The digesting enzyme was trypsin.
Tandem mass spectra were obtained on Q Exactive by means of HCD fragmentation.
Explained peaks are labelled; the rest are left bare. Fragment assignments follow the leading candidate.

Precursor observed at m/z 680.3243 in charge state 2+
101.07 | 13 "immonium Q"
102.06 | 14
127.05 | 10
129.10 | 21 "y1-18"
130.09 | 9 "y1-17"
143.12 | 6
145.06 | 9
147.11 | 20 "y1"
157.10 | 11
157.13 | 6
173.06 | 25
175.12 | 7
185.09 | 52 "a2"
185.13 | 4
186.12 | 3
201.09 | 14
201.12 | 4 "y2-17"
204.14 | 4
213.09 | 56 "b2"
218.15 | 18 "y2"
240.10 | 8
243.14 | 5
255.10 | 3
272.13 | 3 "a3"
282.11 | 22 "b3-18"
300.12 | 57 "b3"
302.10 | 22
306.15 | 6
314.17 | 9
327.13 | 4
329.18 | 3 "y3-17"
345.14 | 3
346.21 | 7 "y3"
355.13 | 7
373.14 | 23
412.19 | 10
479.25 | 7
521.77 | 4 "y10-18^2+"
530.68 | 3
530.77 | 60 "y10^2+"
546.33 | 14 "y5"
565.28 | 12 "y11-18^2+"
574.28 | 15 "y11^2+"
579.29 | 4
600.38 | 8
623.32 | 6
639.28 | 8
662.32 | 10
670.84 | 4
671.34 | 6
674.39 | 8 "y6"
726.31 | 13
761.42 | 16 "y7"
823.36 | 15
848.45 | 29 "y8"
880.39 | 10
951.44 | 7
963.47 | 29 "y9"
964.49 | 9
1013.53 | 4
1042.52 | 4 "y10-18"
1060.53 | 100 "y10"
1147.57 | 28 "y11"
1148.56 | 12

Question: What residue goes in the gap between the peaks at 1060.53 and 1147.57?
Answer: Gap: 87.04 | Match: serine (S) | Residue mass: 87.03

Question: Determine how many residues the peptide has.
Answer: Its length is 13 residues.

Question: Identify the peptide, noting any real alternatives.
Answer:
- DPSPDSSQSLQAK | 0.99

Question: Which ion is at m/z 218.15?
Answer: The signal at m/z 218.15 corresponds to y2, namely the last 2 residues (AK), charge 1+.

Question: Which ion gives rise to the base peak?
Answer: Ion y10 is the peak at m/z 1060.53: the last 10 residues (PDSSQSLQAK), charge 1+.